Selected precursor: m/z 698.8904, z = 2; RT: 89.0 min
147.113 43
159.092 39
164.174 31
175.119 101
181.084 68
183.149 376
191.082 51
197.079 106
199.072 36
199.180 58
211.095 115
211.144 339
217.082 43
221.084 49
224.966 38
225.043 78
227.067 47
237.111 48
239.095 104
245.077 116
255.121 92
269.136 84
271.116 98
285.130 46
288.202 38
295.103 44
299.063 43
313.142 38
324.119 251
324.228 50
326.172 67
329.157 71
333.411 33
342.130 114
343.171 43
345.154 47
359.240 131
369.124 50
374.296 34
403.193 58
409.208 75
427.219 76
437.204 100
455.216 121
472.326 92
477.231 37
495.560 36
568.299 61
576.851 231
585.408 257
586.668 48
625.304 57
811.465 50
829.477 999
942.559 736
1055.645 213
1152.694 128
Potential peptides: {"EDPLIEDLLALR": 0.99}
Molecular formula: C62H105N15O21 | Precursor error: +3.8 ppm | Intensity explained: 71% | Protein: Uncharacterized protein (EHI_088060, B1N405) | Protein's organism: Entamoeba histolytica | Measured neutral mass: 1395.766 Da | Residues whose order the peaks leave open: E1-D2, E6-D7
Peak labels: 175.119 = y1 +R, 288.202 = y2 +L, 359.240 = y3 +A, 472.326 = y4 +L, 585.408 = y5 +L, 829.477 = y7 +ED, 942.559 = y8 +I, 1055.645 = y9 +L, 1152.694 = y10 +P, 576.851 = y10^2+, 245.077 = b2 +ED, 342.130 = b3 +P, 455.216 = b4 +L, 568.299 = b5 +I, 811.465 = y7-H2O, 227.067 = b2-H2O, 324.119 = b3-H2O, 437.204 = b4-H2O, 217.082 = a2, 427.219 = a4, 183.149 = int. PL-CO, 211.144 = int. PL, 324.228 = int. PLI, 326.172 = int. DPL

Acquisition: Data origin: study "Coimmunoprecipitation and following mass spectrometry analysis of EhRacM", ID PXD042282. Sample: Entamoeba histolytica HM-1:IMSS. Conditions of this sample: strain: HM-1:IMSS; material: trophozoites; genotype: HA-EhRacM overexpression; treatment: DSP crosslinking; medium: BIS medium; extract: anti-HA co-immunoprecipitation eluate. Proteolysis was carried out with trypsin. Instrument | Orbitrap Fusion Lumos.